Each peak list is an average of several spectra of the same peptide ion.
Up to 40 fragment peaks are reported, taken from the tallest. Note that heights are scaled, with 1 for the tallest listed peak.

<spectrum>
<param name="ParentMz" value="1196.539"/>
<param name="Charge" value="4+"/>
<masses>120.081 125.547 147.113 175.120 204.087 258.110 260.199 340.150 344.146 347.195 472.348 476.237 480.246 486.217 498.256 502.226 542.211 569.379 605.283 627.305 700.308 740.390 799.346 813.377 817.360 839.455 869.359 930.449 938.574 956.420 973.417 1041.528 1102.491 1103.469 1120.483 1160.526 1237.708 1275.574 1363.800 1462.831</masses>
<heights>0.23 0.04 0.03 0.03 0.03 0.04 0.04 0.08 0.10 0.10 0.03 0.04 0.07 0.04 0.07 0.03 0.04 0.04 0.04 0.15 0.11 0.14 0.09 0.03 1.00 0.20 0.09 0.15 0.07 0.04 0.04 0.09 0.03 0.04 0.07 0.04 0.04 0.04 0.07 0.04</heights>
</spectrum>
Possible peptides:
1) Q[-17.0265]EEVTNNASFVEDLGADSLDTVELVMALEEEFDTEIPDEEAEK (confidence 0.90)
Modifications: cyclisation to pyroglutamate on Q1; Elemental formula: C204H312N46O84S; Calculated monoisotopic mass: 4782.1277 Da; Intensity explained: 55%; Bonds covered: 10 of 42
Marked peaks:
  120.081 immonium F
  147.113 y1
  344.146 internal VED
  347.195 y3
  476.237 y4
  542.211 internal PDEEA
  605.283 y5
  799.346 y7-H2O
  817.360 y7
  869.359 b8
  930.449 y8
  1103.469 b10
  1160.526 y10
  1275.574 y11

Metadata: Sample origin: Escherichia coli. The technique used to fragment the peptides was HCD.